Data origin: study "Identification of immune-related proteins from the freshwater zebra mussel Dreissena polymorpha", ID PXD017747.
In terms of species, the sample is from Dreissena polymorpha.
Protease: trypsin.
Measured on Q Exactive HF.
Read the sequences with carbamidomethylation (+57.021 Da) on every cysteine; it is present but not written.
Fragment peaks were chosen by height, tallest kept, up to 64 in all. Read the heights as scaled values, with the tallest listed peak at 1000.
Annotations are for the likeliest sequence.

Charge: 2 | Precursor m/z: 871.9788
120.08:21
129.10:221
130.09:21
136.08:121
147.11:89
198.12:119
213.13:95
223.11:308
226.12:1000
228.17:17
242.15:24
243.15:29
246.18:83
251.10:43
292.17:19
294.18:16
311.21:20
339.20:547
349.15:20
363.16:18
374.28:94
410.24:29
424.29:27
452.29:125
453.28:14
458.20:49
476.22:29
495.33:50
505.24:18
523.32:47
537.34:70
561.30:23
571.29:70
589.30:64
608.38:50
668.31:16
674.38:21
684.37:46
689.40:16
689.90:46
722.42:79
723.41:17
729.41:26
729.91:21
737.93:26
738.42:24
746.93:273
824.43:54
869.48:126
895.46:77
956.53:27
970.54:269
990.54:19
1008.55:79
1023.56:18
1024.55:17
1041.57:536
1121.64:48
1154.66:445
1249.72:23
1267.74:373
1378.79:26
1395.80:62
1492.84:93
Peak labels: {"147.11": "y1+", "246.18": "y2+", "374.28": "y3+", "537.34": "y4+", "608.38": "y5+", "722.42": "y6+", "869.48": "y7+", "970.54": "y8+", "1041.57": "y9+", "1154.66": "y10+", "1267.74": "y11+", "1395.80": "y12+", "1492.84": "y13+", "746.93": "y13++", "251.10": "b2+", "476.22": "b4+", "589.30": "b5+", "129.10": "y1-H2O+", "130.09": "y1-NH3+", "228.17": "y2-H2O+", "1023.56": "y9-H2O+", "1024.55": "y9-NH3+", "1249.72": "y11-H2O+", "1378.79": "y12-NH3+", "689.40": "y12-H2O++", "689.90": "y12-NH3++", "737.93": "y13-H2O++", "738.42": "y13-NH3++", "458.20": "b4-H2O+", "571.29": "b5-H2O+", "684.37": "b6-H2O+", "223.11": "a2+", "561.30": "a5+", "198.12": "int. PQ-CO", "226.12": "int. PQ", "242.15": "int. QL", "292.17": "int. YK", "339.20": "int. PQL", "349.15": "int. NAY", "452.29": "int. PQLL", "523.32": "int. PQLLA", "120.08": "Imm-F", "136.08": "Imm-Y"}
First choice: SYPQLLATFNAYKVK
Match confidence: 99%
Chemical formula: C83H127N19O22
Calculated mass: 1741.9403 Da
Intensity explained: 89%
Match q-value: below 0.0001
From protein: Annexin (DPMN_098065, A0A9D4R6A9)
Precursor neutral mass: 1741.943 Da
Order taken from the database: S1-Y2